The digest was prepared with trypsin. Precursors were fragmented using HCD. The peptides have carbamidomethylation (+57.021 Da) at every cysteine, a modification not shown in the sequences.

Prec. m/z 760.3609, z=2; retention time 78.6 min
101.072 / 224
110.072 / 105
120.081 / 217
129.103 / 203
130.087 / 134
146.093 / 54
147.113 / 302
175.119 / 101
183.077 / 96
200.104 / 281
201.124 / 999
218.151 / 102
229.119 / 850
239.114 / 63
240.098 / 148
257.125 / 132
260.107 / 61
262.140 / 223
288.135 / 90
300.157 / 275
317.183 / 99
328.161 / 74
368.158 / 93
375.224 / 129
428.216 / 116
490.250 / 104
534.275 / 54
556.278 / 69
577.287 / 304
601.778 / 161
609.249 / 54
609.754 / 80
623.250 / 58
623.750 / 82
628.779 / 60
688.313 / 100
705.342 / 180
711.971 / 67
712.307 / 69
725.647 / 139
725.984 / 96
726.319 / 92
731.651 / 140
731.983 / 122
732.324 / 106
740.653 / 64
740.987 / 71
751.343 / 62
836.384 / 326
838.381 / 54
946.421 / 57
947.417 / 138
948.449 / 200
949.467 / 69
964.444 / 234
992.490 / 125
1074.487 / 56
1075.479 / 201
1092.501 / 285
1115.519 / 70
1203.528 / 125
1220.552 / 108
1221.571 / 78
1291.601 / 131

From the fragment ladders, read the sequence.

The neutral mass of the precursor (m/z 760.3609, 2+) is 1518.707 Da.

The y ladder begins at 19.018 (water plus a proton) and is read from the C-terminus:
y1 147.113: +128.095 = K
y2 262.140: +115.027 = D
y3 375.224: +113.084 = L/I
y4 490.250: +115.026 = D
y5 577.287: +87.037 = S
y6 705.342: +128.055 = Q
y7 836.384: +131.042 = M
y8 964.444: +128.060 = Q
y9 1092.501: +128.057 = Q
y10 1220.552: +128.051 = Q
y11 1291.601: +71.049 = A
Last y ion to MH+: 228.11 = a mass that would fit D + L/I, or E + V

The b series is read from the N-terminus and starts from a proton (1.007):
b2 229.119: +228.112 = a mass that would fit D + L/I, or E + V, or M + P
b3 300.157: +71.038 = A
b4 428.216: +128.059 = Q
b5 556.278: +128.062 = Q

Reading, N- to C-terminus: {228.112}AQQQMQSDLDK (unresolved stretches are given as masses). Read L as L or I.

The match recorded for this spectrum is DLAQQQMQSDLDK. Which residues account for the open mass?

228.112: DL, 228.111 by calculation
Total: 1518.698 Da calculated, 1518.707 Da from the precursor.

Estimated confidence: almost certain
What each peak is: {"201.124": "a2", "229.119": "b2", "836.384": "y7", "577.287": "y5", "147.113": "y1", "1092.501": "y9", "200.104": "internal AQ", "300.157": "b3", "964.444": "y8", "101.072": "imm. Q", "262.140": "y2", "129.103": "y1-H2O", "1075.479": "y9-NH3", "705.342": "y6", "601.778": "y10-H2O++", "947.417": "y8-NH3", "130.087": "y1-NH3", "257.125": "internal QQ", "1291.601": "y11", "375.224": "y3", "1203.528": "y10-NH3", "428.216": "b4", "1220.552": "y10", "490.250": "y4", "688.313": "y6-NH3", "328.161": "internal AQQ", "556.278": "b5", "260.107": "internal QM", "1074.487": "y9-H2O"}